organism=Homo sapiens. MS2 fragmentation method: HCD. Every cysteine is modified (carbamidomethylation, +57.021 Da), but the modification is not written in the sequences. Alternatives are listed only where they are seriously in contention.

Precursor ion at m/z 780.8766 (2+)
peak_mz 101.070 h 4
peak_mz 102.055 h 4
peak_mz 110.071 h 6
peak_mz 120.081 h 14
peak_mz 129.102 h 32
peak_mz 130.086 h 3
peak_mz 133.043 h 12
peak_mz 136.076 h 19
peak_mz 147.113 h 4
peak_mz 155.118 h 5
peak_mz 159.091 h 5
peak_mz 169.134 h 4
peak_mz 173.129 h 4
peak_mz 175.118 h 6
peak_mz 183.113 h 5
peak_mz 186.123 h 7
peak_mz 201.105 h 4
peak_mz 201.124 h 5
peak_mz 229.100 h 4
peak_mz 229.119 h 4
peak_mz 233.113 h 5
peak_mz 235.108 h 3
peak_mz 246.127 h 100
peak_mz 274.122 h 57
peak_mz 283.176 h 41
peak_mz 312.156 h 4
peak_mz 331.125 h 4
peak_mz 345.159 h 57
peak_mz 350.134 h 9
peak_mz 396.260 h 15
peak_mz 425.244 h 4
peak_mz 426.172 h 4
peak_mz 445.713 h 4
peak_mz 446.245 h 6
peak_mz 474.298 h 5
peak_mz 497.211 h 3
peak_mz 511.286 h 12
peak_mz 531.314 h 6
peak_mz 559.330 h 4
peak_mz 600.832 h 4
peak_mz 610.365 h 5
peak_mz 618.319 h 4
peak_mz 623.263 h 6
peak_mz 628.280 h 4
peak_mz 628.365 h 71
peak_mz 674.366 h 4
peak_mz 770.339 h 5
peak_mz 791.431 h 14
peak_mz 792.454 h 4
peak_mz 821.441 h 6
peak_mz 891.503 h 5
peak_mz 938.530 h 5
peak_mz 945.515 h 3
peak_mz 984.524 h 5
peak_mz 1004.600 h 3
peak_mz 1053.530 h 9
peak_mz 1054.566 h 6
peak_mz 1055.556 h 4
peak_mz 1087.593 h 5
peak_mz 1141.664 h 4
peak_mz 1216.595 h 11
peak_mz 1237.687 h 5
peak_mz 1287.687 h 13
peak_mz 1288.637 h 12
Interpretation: CLAYDFYPGKIDV, probability 0.99
PTMs: only the fixed ones | Elemental formula: C73H105N15O21S | Error: +3.6 ppm | Explained intensity: 67% | Backbone bonds with an ion: 8 of 12 | Protein: Zinc-alpha-2-glycoprotein (AZGP1, P25311) | Taxon: Homo sapiens | Residues the ladder does not order: C1-L2, D5-F6, K10-I11, D12-V13
Annotation:
peak_mz 101.070 h 4 label ?
peak_mz 102.055 h 4 label ?
peak_mz 110.071 h 6 label ?
peak_mz 120.081 h 14 label immonium F
peak_mz 129.102 h 32 label ?
peak_mz 130.086 h 3 label ?
peak_mz 133.043 h 12 label a1
peak_mz 136.076 h 19 label immonium Y
peak_mz 147.113 h 4 label ?
peak_mz 155.118 h 5 label ?
peak_mz 159.091 h 5 label ?
peak_mz 169.134 h 4 label ?
peak_mz 173.129 h 4 label ?
peak_mz 175.118 h 6 label ?
peak_mz 183.113 h 5 label ?
peak_mz 186.123 h 7 label int. GK
peak_mz 201.105 h 4 label ?
peak_mz 201.124 h 5 label int. ID-CO
peak_mz 229.100 h 4 label ?
peak_mz 229.119 h 4 label int. ID
peak_mz 233.113 h 5 label y2
peak_mz 235.108 h 3 label int. AY
peak_mz 246.127 h 100 label a2
peak_mz 274.122 h 57 label b2
peak_mz 283.176 h 41 label int. PGK
peak_mz 312.156 h 4 label ?
peak_mz 331.125 h 4 label ?
peak_mz 345.159 h 57 label b3
peak_mz 350.134 h 9 label int. AYD
peak_mz 396.260 h 15 label int. PGKI
peak_mz 425.244 h 4 label ?
peak_mz 426.172 h 4 label ?
peak_mz 445.713 h 4 label ?
peak_mz 446.245 h 6 label ?
peak_mz 474.298 h 5 label y4
peak_mz 497.211 h 3 label ?
peak_mz 511.286 h 12 label int. PGKID
peak_mz 531.314 h 6 label y5
peak_mz 559.330 h 4 label ?
peak_mz 600.832 h 4 label ?
peak_mz 610.365 h 5 label ?
peak_mz 618.319 h 4 label ?
peak_mz 623.263 h 6 label ?
peak_mz 628.280 h 4 label ?
peak_mz 628.365 h 71 label y6
peak_mz 674.366 h 4 label ?
peak_mz 770.339 h 5 label ?
peak_mz 791.431 h 14 label y7
peak_mz 792.454 h 4 label ?
peak_mz 821.441 h 6 label ?
peak_mz 891.503 h 5 label ?
peak_mz 938.530 h 5 label ?
peak_mz 945.515 h 3 label ?
peak_mz 984.524 h 5 label ?
peak_mz 1004.600 h 3 label ?
peak_mz 1053.530 h 9 label y9
peak_mz 1054.566 h 6 label ?
peak_mz 1055.556 h 4 label ?
peak_mz 1087.593 h 5 label ?
peak_mz 1141.664 h 4 label ?
peak_mz 1216.595 h 11 label y10
peak_mz 1237.687 h 5 label ?
peak_mz 1287.687 h 13 label ?
peak_mz 1288.637 h 12 label ?